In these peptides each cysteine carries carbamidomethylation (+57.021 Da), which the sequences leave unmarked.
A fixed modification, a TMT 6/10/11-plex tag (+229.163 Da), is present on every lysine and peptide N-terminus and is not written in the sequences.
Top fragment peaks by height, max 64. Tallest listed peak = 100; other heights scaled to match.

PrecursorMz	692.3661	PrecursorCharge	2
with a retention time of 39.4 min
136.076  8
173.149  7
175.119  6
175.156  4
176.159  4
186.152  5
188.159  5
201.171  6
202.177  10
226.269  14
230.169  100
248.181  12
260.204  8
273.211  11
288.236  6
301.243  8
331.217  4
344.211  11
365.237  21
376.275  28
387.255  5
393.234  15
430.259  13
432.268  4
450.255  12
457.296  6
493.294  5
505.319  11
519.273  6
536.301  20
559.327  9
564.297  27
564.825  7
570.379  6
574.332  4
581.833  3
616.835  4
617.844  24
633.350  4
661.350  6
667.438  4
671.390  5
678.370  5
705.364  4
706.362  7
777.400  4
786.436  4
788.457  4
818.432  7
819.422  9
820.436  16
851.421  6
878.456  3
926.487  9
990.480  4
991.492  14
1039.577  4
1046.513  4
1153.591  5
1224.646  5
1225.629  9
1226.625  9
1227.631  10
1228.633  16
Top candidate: YGNPW[Dioxidation]EK [90%]
Modifications: dioxidation on W5
Formula: C58[13C]8H96N12[15N]2O18
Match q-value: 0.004
Neutral mass: 1382.718 Da
Stretches of unproven order: none
Matched peaks: 230.169 (cleaved tag), 376.275 (y1), 564.297 (b3), 365.237 (a1), 536.301 (a3), 820.436 (y4), 393.234 (b1), 991.492 (y6), 450.255 (b2), 505.319 (y2), 136.076 (imm(Y)), 706.362 (y3-NH3), 661.350 (b4), 633.350 (a4)

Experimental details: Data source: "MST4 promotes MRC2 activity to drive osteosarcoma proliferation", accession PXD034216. The sample was prepared from Homo sapiens. Recorded for this sample: strain: SaOS-2; material: osteosarcoma cells; tmt mix: MST4 overexpression and empty vector control, three replicates each. Digestion: trypsin. Which instrument and fragmentation? Orbitrap Fusion and HCD.